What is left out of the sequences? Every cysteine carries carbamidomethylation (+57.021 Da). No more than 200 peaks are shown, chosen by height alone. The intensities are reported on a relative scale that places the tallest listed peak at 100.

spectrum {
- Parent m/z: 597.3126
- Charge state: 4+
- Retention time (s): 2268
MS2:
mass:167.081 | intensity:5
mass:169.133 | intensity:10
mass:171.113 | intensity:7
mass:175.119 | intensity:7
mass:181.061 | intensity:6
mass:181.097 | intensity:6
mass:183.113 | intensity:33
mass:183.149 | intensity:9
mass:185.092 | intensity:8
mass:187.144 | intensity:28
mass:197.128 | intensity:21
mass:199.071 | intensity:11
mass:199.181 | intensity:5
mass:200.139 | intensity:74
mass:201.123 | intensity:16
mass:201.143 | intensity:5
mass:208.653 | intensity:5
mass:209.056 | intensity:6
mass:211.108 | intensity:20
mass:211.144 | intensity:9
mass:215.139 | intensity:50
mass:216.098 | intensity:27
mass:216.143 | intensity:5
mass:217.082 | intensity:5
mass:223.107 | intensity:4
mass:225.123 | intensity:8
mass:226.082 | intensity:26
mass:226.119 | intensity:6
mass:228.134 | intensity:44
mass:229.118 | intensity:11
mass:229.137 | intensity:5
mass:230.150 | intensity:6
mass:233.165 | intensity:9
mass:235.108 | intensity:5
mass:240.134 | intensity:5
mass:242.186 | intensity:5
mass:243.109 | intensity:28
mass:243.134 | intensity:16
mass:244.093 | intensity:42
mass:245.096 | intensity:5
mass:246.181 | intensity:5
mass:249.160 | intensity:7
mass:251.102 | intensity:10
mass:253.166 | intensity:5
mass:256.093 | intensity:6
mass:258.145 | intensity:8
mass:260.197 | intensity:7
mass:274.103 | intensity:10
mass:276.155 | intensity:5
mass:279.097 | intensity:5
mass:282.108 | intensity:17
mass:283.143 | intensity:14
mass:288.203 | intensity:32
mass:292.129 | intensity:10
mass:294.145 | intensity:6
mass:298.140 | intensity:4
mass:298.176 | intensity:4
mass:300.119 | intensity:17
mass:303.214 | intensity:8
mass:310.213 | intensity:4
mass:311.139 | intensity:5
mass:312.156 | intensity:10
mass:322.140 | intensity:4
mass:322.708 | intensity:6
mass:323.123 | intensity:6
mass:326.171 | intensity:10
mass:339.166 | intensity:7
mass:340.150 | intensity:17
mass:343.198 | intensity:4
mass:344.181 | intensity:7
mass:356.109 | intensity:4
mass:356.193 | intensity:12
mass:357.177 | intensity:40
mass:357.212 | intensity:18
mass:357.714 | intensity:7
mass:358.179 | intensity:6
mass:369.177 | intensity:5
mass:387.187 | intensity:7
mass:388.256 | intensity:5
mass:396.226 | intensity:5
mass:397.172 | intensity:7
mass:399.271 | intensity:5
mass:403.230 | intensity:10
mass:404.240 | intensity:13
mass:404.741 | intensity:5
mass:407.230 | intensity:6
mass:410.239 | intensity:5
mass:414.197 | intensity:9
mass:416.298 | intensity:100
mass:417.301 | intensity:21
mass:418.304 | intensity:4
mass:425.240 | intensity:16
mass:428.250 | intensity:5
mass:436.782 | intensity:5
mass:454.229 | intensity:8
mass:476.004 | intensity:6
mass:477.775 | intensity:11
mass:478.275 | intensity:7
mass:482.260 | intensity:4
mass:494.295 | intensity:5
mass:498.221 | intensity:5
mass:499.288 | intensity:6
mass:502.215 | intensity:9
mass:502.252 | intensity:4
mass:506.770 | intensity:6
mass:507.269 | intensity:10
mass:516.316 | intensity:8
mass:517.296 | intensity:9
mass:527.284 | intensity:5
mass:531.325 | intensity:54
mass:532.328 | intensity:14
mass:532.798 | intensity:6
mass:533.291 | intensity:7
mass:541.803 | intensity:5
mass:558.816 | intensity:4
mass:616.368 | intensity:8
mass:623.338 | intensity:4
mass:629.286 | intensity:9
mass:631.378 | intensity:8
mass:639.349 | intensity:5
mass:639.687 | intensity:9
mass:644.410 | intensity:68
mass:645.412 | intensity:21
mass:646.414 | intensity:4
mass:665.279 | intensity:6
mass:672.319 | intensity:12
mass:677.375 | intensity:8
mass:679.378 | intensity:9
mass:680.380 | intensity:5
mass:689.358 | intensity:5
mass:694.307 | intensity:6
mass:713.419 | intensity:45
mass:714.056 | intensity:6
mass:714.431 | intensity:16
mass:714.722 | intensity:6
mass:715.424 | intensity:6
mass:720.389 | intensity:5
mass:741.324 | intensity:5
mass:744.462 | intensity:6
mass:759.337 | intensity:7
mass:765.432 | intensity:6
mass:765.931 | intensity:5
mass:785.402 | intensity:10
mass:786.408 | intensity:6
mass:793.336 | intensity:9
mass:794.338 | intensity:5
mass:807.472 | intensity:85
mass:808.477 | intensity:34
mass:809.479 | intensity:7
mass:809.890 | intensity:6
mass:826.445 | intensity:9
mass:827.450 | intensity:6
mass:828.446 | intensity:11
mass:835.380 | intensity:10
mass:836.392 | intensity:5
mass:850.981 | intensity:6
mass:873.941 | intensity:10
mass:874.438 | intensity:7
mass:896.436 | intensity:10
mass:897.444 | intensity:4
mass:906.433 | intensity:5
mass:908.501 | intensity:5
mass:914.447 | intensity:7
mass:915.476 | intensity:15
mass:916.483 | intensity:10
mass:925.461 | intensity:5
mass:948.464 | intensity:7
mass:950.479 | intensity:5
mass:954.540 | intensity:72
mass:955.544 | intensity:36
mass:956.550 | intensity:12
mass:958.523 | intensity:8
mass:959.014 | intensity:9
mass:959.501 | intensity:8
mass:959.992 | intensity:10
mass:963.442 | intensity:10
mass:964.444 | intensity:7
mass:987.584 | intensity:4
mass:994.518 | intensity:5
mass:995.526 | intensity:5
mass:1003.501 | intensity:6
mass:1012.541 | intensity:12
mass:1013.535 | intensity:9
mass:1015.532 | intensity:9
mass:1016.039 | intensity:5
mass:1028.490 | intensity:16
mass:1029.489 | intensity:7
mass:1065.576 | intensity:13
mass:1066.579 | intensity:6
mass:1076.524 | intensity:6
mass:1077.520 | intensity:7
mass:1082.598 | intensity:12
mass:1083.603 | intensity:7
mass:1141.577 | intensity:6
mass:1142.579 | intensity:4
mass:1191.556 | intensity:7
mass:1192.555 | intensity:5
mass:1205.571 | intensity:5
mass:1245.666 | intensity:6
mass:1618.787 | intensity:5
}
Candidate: INELGLKEEDYQFYLDLRK (prob. 99%)
Mods: none | Elemental formula: C109H168N26O34 | Monoisotopic mass: 2385.2216 Da | Precursor error: -0.1 ppm | Share of listed intensity explained: 55% | Bonds covered: 13 of 18 | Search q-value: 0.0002 | Protein: Asparagine--tRNA ligase (asnS, C7G8Y0) | Taxon: Roseburia intestinalis | Stretches of unproven order: I1-N2, L4-G5, E8-D10, R18-K19
Ion assignments:
LG internal	171.113
a2	200.139
LD-CO internal	201.123
a2 13C	201.143
y3++	208.653
b2-NH3	211.108
EL-CO internal	215.139
NE-CO internal	216.098
EL-CO internal 13C	216.143
EL-H2O internal	225.123
NE-H2O internal	226.082
b2	228.134
LD internal	229.118
b2 13C	229.137
KE-CO internal	230.150
KE-H2O internal	240.134
LK internal	242.186
EL internal	243.134
NE internal	244.093
NE internal 13C	245.096
DY-CO internal	251.102
KE internal	258.145
DY internal	279.097
FY-CO internal	283.143
YQ internal	292.129
y2	303.214
FY internal	311.139
y5++	322.708
b3-H2O	339.166
b3-NH3	340.150
b3	357.177
b3 13C	358.179
KEE-H2O internal	369.177
KEE internal	387.187
y3-NH3	399.271
y6++	404.240
y6++ 13C	404.741
NELG internal	414.197
y3	416.298
y3 13C	417.301
y3 13C2	418.304
GLKE internal	428.250
y7++	477.775
y7++ 13C	478.275
a5	499.288
KEED internal	502.215
b5	527.284
y4	531.325
y4 13C	532.328
y8-H2O++	532.798
y8-NH3++	533.291
y8++	541.803
y9++	623.338
y5	644.410
y5 13C	645.412
y5 13C2	646.414
y6	807.472
y6 13C	808.477
y6 13C2	809.479
y12++	809.890
y13++	873.941
y13++ 13C	874.438
y15-NH3++	950.479
y7	954.540
y7 13C	955.544
y7 13C2	956.550
y16++	1015.532
y16++ 13C	1016.039
y8-NH3	1065.576
y8-NH3 13C	1066.579
y8	1082.598
y8 13C	1083.603
b10	1141.577
b10 13C	1142.579
y9	1245.666
y12	1618.787

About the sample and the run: The sample analysed here came from Roseburia intestinalis L1-82. Mid-exponential cultures; bead-beating lysis, TCA precipitation, SDS-PAGE cut into five slices, in-gel tryptic digestion, C18 ZipTip desalting; nanoLC-MS/MS on Q Exactive; MaxQuant label-free quantification. Recorded for this sample: strain: L1-82; genome: PRJNA30005; medium: YCFA with 0.5% acetylated galactoglucomannan; time: mid-exponential phase. Cleavage enzyme: trypsin. Setup: Q Exactive, HCD.